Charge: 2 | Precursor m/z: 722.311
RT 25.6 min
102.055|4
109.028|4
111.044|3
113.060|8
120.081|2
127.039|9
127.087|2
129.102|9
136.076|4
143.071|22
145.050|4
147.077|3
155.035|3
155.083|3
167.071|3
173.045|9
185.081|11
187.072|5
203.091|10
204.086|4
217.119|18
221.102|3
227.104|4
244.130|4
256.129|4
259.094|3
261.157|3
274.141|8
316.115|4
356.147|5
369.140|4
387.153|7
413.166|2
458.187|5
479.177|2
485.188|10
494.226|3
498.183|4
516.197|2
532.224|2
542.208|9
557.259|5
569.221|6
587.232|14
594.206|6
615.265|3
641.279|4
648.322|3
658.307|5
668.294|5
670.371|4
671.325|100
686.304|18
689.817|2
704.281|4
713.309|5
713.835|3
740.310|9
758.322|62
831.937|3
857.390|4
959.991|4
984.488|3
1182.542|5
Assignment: EAGEEAVPEEEGPT (99%)
Molecular formula: C59H90N14O28
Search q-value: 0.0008
Taxon: Homo sapiens
Order taken from the database: E1-E4, P8-E9, P13-T14
Fragment matches: 217.119 = y2; 274.141 = y3; 532.224 = y5; 758.322 = y7; 857.390 = y8; 387.153 = b4; 516.197 = b5; 587.232 = b6; 686.304 = b7; 256.129 = y3-H2O; 740.310 = y7-H2O; 369.140 = b4-H2O; 498.183 = b5-H2O; 569.221 = b6-H2O; 668.294 = b7-H2O; 102.055 = a1; 658.307 = a7; 713.309 = p-H2O++; 316.115 = internal GEE; 356.147 = internal PEE; 413.166 = internal EEGP; 485.188 = internal PEEE; 542.208 = internal PEEEG

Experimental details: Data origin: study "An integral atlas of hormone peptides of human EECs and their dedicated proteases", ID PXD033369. The sample material stems from Homo sapiens. Experimental condition: genotype: wild type. The peptides went into the measurement without being digested by a protease. The experiment used Orbitrap Exploris 480 as its mass spectrometer.